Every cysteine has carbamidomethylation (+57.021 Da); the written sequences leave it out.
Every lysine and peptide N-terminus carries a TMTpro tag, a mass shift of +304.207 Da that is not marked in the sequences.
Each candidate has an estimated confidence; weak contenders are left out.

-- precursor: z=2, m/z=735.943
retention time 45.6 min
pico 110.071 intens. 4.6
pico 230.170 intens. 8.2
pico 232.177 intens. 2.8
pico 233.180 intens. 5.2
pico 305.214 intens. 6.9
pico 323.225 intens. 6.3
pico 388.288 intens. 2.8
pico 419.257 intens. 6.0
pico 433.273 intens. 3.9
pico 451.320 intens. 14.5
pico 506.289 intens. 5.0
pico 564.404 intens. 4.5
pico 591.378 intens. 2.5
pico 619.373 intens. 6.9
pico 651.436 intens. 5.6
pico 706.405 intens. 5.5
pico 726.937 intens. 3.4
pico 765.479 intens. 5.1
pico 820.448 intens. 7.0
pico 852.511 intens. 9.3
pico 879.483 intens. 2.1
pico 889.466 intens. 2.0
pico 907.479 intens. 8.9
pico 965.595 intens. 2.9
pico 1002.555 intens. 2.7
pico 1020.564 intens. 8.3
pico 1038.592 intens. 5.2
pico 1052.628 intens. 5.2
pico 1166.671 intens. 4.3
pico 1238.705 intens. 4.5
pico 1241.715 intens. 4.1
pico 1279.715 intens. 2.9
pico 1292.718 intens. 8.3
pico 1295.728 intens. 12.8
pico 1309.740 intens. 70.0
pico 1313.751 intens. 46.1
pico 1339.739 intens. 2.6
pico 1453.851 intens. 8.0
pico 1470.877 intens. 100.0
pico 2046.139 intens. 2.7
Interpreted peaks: 1470.877 parent; 451.320 y1; 852.511 y5; 907.479 b6; 1020.564 b7; 820.448 b5; 305.214 tag ion; 619.373 b3; 419.257 b1; 651.436 y3; 706.405 b4; 1052.628 y7; 765.479 y4; 506.289 b2; 564.404 y2; 726.937 parent-H2O^2; 965.595 y6; 1002.555 b7-H2O; 591.378 a3; 879.483 a6; 889.466 b6-H2O
Peptide call: NSLSNSLK
Confidence: very strong, 99%
Modified residues: only the fixed ones
Elemental formula: C51[13C]14H113N13[15N]4O20
Monoisotopic mass: 1469.8699 Da
Share of listed intensity explained: 51%
Cleavages seen: 7 of 7
Organism: Rattus norvegicus

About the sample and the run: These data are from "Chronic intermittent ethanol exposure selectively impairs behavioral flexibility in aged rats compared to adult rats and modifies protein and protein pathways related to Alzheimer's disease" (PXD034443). The sample originates from Rattus norvegicus. Sample conditions: material: hippocampus; time: aged (70 weeks old at start); tmt mix: ethanol gavage and water gavage rats; fraction: 10. Digested with trypsin. Instrument: Q Exactive HF.